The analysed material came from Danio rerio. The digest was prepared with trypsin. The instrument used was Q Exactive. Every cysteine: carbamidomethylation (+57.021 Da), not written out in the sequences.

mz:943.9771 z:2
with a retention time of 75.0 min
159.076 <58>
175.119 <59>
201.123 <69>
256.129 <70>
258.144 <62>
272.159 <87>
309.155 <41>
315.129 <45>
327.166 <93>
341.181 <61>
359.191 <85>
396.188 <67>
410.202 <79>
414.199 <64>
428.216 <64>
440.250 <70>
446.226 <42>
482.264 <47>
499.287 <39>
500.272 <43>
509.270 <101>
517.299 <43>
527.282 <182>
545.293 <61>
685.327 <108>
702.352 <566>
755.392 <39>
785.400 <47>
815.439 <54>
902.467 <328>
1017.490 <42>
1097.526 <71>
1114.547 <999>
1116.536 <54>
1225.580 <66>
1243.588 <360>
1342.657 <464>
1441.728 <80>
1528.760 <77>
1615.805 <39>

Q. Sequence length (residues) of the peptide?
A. The peptide is 18 residues long.

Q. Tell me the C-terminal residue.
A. R (arginine).

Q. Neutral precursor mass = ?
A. Take the m/z, subtract 1.00728, multiply what remains by 2, and you get 1885.940 Da.

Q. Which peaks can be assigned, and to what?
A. y1 +R = 175.119 | y6 = 702.352 | y7 +I = 815.439 | y8 +S = 902.467 | y9 +D = 1017.490 | y10 +P = 1114.547 | y11 +E = 1243.588 | y12 +V = 1342.657 | y13 +V = 1441.728 | y14 +S = 1528.760 | y15 +S = 1615.805 | b2 +TG = 159.076 | b3 +L = 272.159 | b4 +S = 359.191 | b5 +S = 446.226 | b6 +V = 545.293 | y6-NH3 = 685.327 | y10-NH3 = 1097.526 | y11-H2O = 1225.580 | b4-H2O = 341.181 | b5-H2O = 428.216 | b6-H2O = 527.282 | b8-H2O = 755.392 | a6 = 517.299 | internal-LS = 201.123 | internal-GLS = 258.144 | internal-PTNT = 414.199

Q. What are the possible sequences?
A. TGLSSVVEPDSIPTNTNR
Est. probability: 0.99
Close rivals: none found

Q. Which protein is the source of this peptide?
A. Solute carrier family 12 member 5 isoform X1 (slc12a5a, A0AC58JWE2), residues 395 to 412.